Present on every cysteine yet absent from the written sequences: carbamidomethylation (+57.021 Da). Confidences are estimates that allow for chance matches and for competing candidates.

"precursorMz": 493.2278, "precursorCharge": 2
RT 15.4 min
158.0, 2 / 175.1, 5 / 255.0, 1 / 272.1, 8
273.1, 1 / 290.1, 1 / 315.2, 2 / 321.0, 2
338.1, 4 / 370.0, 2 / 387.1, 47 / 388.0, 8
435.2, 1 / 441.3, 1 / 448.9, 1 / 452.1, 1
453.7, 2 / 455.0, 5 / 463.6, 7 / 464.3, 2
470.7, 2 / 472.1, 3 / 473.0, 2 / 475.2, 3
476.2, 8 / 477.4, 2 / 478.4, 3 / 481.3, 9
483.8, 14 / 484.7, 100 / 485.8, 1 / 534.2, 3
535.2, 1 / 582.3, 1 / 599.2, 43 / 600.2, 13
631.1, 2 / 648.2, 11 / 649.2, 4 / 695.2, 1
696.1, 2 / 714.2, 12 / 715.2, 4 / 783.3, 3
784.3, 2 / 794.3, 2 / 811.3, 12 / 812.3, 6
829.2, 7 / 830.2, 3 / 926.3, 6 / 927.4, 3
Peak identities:
| m/z | ion |
|---|---|
| 175.1 | y1 +R |
| 338.1 | y2 +Y |
| 452.1 | y3 +N |
| 599.2 | y4 +F |
| 714.2 | y5 +D |
| 829.2 | y6 +D |
| 272.1 | b2 +RD |
| 387.1 | b3 +D |
| 534.2 | b4 +F |
| 648.2 | b5 +N |
| 811.3 | b6 +Y |
| 158.0 | y1-NH3 |
| 321.0 | y2-NH3 |
| 370.0 | b3-NH3 |
| 783.3 | a6 |
| 388.0 | b3 isotope |
| 535.2 | b4 isotope |
| 600.2 | y4 isotope |
| 649.2 | b5 isotope |
| 715.2 | y5 isotope |
| 830.2 | y6 isotope |
Putative peptide: RDDFNYR
Match probability: 99%
Could also be: none in contention
Molecular formula: C42H60N14O14 | Calculated mass: 984.4413 Da | Precursor mass error: -0.3 ppm | Matched intensity: 50% | Cleavages seen: 6 of 6 | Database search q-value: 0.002 | Measured neutral mass: 984.441 Da | Order not shown by the fragments: none

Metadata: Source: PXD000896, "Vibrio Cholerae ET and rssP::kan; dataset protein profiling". Species of origin: Vibrio cholerae. Pooled culture supernatants (20 µg protein) run on 10% Bis-Tris gel, cut into ten segments, reduced, alkylated, trypsin-digested; nanoLC-MS/MS on NanoAcquity with LTQ Orbitrap Velos, data-dependent top-15 acquisition. The protease here was trypsin. Instrument used: LTQ Orbitrap Velos. Fragments were measured at unit resolution, so match them within 0.5 m/z.